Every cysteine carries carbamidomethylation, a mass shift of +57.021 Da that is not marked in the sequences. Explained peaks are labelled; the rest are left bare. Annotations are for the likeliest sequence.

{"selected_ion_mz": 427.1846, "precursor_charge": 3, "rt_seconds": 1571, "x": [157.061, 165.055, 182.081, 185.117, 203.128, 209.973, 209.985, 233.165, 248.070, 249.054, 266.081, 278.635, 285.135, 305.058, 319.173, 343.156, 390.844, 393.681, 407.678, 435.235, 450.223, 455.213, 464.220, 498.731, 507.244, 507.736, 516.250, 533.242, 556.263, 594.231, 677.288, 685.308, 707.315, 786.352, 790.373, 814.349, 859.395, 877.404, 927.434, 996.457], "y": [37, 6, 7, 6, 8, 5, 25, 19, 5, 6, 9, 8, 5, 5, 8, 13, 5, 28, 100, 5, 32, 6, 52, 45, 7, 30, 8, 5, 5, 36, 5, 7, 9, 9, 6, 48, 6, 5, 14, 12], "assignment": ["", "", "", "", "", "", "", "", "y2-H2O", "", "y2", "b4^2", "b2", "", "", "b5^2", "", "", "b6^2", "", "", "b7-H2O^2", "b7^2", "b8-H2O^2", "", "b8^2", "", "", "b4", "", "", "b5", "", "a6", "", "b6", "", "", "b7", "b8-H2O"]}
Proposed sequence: HFRDEELSCS
Estimated probability: 0.99
Runners-up: n/a
Modified residues: only the fixed ones
Formula: C52H78N16O20S
Error: +1.6 ppm
Intensity explained: 56%
Bonds covered: 6 of 9
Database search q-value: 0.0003
Cleavage: one end was not made by the enzyme
Order not fixed by the main ion series: H1-F2, R3-D4, C9-S10

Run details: In terms of species, the sample is from Mus musculus. Experimental condition: material: cerebrospinal fluid. Protease for the digest: trypsin. Instrument used: Q Exactive HF. Fragmentation used: HCD.